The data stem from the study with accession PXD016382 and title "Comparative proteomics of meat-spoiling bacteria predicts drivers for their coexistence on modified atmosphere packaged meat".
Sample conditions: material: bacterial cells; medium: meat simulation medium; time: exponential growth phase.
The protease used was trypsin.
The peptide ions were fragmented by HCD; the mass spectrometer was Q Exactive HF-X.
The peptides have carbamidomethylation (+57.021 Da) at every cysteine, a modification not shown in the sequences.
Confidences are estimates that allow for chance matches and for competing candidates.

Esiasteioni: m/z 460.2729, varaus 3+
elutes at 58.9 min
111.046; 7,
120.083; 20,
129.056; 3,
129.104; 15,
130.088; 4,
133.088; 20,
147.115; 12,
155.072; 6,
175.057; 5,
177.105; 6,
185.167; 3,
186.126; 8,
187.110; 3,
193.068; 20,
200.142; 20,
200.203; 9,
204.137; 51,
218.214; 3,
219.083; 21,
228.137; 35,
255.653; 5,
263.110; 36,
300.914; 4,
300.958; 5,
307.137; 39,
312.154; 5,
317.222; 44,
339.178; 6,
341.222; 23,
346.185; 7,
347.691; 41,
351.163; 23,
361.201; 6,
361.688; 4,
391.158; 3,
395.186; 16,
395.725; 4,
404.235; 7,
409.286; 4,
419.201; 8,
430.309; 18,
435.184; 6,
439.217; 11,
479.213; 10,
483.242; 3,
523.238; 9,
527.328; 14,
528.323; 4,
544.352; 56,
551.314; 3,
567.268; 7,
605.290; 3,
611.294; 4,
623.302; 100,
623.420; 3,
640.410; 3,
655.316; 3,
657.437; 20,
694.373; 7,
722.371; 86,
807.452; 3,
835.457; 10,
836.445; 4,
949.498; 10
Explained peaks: y1 147.115 | y2 204.137 | y3 317.222 | y4 430.309 | y5 544.352 | y6 657.437 | b3 361.201 | b5 623.302 | b5++ 312.154 | b6 722.371 | b6++ 361.688 | b7 835.457 | b8 949.498 | y1-H2O 129.104 | y1-NH3 130.088 | y2-H2O 186.126 | y2-NH3 187.110 | y5-NH3 527.328 | y6-NH3 640.410 | b5-H2O 605.290 | a2 177.105 | a6 694.373 | int(IN-CO) 200.142 | int(IN) 228.137 | int(INL) 341.222 | immonium F 120.083
Matches:
1. GFRFDVINLIGK (99%)
Modified residues: none
Formula: C65H103N17O16
Theoretical neutral mass: 1377.7769 Da
Error: +14.5 ppm
Intensity explained: 61%
Cleavages seen: 8 of 11
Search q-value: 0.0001
Protein: Alpha,alpha-phosphotrehalase (treC, A0AAW9K4P6)
Taxon: Carnobacterium maltaromaticum
Neutral mass: 1377.797 Da
Order not shown by the fragments: G1-R3, F4-D5